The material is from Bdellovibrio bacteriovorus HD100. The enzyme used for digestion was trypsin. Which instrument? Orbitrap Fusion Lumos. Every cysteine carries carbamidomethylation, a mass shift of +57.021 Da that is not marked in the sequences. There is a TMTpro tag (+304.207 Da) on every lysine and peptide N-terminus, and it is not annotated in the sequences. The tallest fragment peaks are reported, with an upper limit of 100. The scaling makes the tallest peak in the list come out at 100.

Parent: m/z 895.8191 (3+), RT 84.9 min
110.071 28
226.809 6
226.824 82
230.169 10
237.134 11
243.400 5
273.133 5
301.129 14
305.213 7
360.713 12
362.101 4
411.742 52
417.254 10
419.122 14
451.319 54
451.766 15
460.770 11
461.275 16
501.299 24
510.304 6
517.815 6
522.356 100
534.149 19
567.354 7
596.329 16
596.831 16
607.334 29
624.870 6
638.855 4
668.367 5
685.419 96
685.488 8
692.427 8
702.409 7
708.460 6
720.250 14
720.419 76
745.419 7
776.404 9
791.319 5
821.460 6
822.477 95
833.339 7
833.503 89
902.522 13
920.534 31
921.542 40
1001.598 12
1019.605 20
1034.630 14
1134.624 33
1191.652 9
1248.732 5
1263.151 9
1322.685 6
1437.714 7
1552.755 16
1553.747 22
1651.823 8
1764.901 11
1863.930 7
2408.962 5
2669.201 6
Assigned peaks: 522.356 = y2; 685.419 = y3; 822.477 = y4; 833.503 = b5; 720.419 = b4; 451.319 = y1; 411.742 = y4++; 921.542 = y5; 1134.624 = b8; 920.534 = b6; 607.334 = b3; 110.071 = imm(H); 1553.747 = b12 isotope; 1019.605 = b7; 461.275 = y5++; 1552.755 = b12; 419.122 = int DGMD; 1034.630 = y6; 301.129 = int HY; 902.522 = b6-H2O; 1001.598 = b7-H2O; 237.134 = int VH; 1764.901 = b14; 776.404 = y11++; 1191.652 = b9; 1651.823 = b13; 692.427 = a4; 702.409 = b4-H2O; 567.354 = y7++; 1437.714 = b11; 305.213 = intact tag; 1322.685 = b10; 624.870 = y8++; 517.815 = y6++; 273.133 = int HY-CO; 1248.732 = y8; 362.101 = int MDD
Peptide call: TNSLISVDGMDDVLVHYAK
Match probability: 99%
Modifications: only the fixed ones; Chemical formula: C106[13C]14H195N25[15N]4O37S; Precursor error: +0.5 ppm; Bond coverage: 16 of 18; Taxon: Bdellovibrio bacteriovorus; Stretches of unproven order: T1-S3